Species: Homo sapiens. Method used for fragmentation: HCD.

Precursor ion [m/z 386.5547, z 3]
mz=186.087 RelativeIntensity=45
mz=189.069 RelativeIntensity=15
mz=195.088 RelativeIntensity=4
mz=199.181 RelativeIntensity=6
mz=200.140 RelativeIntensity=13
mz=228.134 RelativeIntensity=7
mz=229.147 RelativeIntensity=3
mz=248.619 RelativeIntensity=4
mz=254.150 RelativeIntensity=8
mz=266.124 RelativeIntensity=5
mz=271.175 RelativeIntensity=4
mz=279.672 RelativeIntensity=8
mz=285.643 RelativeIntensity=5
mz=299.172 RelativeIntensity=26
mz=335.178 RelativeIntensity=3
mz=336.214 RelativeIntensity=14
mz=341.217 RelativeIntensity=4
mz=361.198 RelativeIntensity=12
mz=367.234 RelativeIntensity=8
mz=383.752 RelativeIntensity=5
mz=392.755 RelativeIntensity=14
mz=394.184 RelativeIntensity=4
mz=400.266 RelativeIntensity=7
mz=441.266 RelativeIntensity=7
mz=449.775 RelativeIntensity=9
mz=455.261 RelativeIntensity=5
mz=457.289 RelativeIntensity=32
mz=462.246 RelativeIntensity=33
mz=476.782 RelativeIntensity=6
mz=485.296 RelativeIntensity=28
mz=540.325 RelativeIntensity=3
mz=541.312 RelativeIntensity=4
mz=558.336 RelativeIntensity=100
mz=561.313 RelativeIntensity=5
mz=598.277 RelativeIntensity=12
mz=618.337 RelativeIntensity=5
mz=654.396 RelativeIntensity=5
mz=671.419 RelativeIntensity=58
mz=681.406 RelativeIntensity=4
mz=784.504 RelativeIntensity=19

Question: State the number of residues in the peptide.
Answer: Length: 11 residues.

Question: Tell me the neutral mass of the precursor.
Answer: In daltons, 1156.642, from (m/z − 1.00728) × 3.

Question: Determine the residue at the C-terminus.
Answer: Residue: arginine (R).

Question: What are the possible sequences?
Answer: GMANLLTGPKR (almost certain, 99%)

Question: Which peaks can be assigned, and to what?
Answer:
y5 558.336
y6 671.419
internal AN 186.087
y4 457.289
y9 2+ 485.296
internal ANL 299.172
y7 784.504
b2 189.069
y7 2+ 392.755
y6 2+ 336.214
internal NL-CO 200.140
y8 2+ 449.775
y5 2+ 279.672
internal NL 228.134
y8-NH3 2+ 441.266
y3 400.266
y9-NH3 2+ 476.782
y7-H2O 2+ 383.752
y6-NH3 654.396
y5-NH3 541.312
internal NLL 341.217
y5-H2O 540.325
y4 2+ 229.147